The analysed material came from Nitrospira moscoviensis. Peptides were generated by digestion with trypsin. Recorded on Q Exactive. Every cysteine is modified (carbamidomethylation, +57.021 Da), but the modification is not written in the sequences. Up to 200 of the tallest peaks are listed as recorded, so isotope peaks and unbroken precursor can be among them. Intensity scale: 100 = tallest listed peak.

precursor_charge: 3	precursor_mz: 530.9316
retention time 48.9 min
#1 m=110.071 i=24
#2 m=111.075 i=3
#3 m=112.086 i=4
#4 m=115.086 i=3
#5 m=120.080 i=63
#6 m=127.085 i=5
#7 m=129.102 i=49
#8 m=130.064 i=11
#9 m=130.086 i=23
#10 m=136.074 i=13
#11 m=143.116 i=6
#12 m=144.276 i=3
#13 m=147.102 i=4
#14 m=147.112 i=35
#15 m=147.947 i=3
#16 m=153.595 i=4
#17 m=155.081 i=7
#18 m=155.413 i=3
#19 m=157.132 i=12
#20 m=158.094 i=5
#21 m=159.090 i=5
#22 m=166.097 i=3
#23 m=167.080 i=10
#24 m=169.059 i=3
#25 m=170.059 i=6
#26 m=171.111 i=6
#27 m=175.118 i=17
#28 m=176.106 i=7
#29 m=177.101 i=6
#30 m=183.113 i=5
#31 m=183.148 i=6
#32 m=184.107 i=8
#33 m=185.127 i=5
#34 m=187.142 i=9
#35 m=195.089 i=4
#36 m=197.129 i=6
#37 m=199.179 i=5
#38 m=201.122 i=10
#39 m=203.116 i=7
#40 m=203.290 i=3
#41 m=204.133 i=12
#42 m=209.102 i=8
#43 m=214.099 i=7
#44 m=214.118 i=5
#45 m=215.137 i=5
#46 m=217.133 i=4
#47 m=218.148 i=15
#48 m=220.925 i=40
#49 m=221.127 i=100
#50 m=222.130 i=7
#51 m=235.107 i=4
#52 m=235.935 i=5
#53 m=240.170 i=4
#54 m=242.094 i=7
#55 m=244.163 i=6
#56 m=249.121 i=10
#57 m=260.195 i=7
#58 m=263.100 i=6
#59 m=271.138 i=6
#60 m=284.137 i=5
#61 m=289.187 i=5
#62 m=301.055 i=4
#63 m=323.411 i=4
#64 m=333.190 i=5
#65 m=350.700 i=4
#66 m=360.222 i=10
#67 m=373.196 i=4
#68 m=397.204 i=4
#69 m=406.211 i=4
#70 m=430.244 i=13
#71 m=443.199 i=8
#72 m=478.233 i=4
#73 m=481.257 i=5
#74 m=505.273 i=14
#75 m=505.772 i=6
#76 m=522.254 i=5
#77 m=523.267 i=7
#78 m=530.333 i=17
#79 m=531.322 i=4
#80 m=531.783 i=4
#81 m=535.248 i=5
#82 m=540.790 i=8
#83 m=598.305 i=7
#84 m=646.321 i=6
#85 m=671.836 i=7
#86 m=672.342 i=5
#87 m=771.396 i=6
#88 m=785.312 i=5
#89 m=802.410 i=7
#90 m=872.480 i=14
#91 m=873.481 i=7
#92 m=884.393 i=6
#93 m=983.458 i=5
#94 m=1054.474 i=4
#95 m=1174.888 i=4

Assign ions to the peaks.
147.112	y1 +K
218.148	y2 +A
289.187	y3 +A
360.222	y4 +A
872.480	y9
505.273	y10^2+ +H
540.790	y11^2+ +A
598.305	y12^2+ +D
671.836	y13^2+ +F
249.121	b2 +TF
129.102	y1-H2O
130.086	y1-NH3
201.122	y2-NH3
221.127	a2
143.116	VA-CO internal
171.111	VA internal
195.089	HG internal
209.102	AH internal
214.118	AAA internal
235.107	FD-CO internal
263.100	FD internal
110.071	Imm-H
120.080	Imm-F
111.075	Imm-H isotope
222.130	a2 isotope
505.772	y10^2+ isotope
672.342	y13^2+ isotope
873.481	y9 isotope

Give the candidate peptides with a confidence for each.
TFFDAHGEQVVAAAK
How sure: very strong, 99%

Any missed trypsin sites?
No.

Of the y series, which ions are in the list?
y1, y2, y3, y4, y9, y10, y11, y12 and y13.